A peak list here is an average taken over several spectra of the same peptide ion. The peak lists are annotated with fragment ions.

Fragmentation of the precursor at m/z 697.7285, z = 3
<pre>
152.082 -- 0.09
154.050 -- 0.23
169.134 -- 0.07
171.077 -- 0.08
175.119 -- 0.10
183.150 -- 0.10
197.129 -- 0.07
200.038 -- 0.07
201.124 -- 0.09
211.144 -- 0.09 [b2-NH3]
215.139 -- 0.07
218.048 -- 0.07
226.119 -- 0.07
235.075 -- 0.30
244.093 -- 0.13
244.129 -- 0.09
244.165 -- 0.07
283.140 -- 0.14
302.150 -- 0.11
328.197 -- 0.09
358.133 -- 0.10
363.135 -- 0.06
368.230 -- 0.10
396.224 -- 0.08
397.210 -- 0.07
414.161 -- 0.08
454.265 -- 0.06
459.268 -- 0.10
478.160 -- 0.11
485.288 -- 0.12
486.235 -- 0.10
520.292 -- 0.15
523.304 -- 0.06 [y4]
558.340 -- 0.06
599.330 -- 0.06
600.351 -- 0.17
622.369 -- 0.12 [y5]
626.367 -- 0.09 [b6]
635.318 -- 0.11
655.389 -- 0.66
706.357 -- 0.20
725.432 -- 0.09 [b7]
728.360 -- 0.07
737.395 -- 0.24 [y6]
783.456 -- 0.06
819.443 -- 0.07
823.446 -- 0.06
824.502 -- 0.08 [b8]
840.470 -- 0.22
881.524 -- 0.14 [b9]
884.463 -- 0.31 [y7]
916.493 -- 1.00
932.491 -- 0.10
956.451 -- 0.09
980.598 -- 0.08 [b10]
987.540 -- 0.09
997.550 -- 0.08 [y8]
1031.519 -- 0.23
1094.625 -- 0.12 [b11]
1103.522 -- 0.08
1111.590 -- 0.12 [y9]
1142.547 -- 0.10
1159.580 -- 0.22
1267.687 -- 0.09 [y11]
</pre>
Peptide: KVGVNQVVGVNLFDVYRGK
Certainty: high, 99%
Could also be: nothing close
Calculated monoisotopic mass: 2090.1637 Da
Matched intensity: 20%
Cleavages seen: 10 of 18
Protein: Phenylalanine--tRNA ligase beta subunit (pheT, P07395)
Stretches of unproven order: K1-Q6, Y16-K19

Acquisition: Sample from Escherichia coli. The fragmentation method was HCD.